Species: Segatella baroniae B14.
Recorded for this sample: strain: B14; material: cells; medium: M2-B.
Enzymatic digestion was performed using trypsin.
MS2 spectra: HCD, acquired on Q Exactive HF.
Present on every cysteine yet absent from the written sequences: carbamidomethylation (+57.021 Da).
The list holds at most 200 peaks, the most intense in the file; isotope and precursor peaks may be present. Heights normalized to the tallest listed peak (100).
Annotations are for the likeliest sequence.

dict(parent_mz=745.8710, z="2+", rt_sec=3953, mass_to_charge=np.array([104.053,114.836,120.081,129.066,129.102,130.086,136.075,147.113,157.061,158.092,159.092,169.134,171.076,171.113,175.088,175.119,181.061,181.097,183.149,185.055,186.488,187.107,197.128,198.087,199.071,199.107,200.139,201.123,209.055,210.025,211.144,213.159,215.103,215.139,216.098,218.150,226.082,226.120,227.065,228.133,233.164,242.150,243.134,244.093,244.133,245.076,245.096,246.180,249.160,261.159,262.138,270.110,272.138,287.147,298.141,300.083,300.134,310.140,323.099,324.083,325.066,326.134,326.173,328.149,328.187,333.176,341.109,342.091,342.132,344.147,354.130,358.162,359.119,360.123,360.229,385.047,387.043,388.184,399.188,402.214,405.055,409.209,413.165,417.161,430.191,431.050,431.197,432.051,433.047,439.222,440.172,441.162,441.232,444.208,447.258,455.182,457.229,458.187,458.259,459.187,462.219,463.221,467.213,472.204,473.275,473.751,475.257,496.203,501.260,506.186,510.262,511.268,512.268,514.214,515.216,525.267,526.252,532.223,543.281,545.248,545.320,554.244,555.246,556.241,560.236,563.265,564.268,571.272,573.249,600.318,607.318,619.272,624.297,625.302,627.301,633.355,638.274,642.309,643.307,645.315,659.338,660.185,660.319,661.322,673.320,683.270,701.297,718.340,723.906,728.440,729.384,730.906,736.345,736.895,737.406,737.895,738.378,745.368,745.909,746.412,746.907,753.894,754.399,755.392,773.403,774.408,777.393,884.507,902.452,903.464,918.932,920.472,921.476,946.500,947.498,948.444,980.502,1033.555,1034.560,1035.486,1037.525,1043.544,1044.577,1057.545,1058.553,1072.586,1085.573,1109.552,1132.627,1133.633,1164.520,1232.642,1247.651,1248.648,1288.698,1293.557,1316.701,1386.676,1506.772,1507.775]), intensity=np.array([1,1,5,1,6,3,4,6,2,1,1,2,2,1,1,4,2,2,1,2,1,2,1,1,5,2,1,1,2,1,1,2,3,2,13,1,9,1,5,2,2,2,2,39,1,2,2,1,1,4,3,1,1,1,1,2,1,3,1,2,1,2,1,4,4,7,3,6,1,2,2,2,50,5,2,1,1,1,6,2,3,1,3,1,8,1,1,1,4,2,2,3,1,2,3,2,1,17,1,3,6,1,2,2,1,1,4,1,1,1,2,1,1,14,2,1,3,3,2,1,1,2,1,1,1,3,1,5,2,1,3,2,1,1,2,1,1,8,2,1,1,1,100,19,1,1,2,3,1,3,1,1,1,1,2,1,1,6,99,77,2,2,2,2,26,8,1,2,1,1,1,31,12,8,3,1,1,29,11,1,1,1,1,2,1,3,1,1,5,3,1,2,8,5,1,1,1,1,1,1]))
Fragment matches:
  120.081 imm. F
  129.102 y1-H2O
  130.086 y1-NH3
  147.113 y1
  171.113 internal-PT-CO
  181.097 internal-PT-H2O
  183.149 internal-IP-CO
  187.107 internal-DV-CO
  199.107 internal-PT
  211.144 internal-IP
  213.159 internal-VL
  215.103 internal-DV
  216.098 a2
  226.082 b2-H2O
  227.065 b2-NH3
  233.164 internal-LF-CO
  244.093 b2
  245.076 internal-ED
  245.096 b2 isotope
  261.159 internal-LF
  262.138 y2
  310.140 internal-PTE-H2O
  326.134 internal-EDV-H2O
  328.149 internal-PTE
  328.187 internal-DVL
  333.176 y3
  341.109 b3-H2O
  342.091 b3-NH3
  344.147 internal-EDV
  359.119 b3
  360.123 b3 isotope
  360.229 internal-VLF
  399.188 internal-PTEA
  417.161 internal-TEAD
  430.191 a4
  431.197 a4 isotope
  441.162 b4-NH3
  441.232 internal-IPTE
  444.208 y4-H2O
  457.229 internal-EDVL
  458.187 b4
  459.187 b4 isotope
  462.219 y4
  463.221 y4 isotope
  475.257 internal-DVLF
  514.214 internal-PTEAD
  515.216 internal-PTEAD isotope
  554.244 b5-NH3
  555.246 b5-NH3 isotope
  563.265 y5
  564.268 y5 isotope
  571.272 b5
  642.309 y6-H2O
  643.307 y6-H2O isotope
  660.319 y6
  661.322 y6 isotope
  718.340 b6
  755.392 y7-H2O
  773.403 y7
  774.408 y7 isotope
  902.452 y8-H2O
  920.472 y8
  921.476 y8 isotope
  1033.555 y9
  1034.560 y9 isotope
  1132.627 y10
  1133.633 y10 isotope
  1247.651 y11
  1248.648 y11 isotope
Best match: NEDVLFIPTEADK, probability 50%; alternatively NEDVIFIPTEADK, probability 50%
The I/L forms fit the peaks equally well.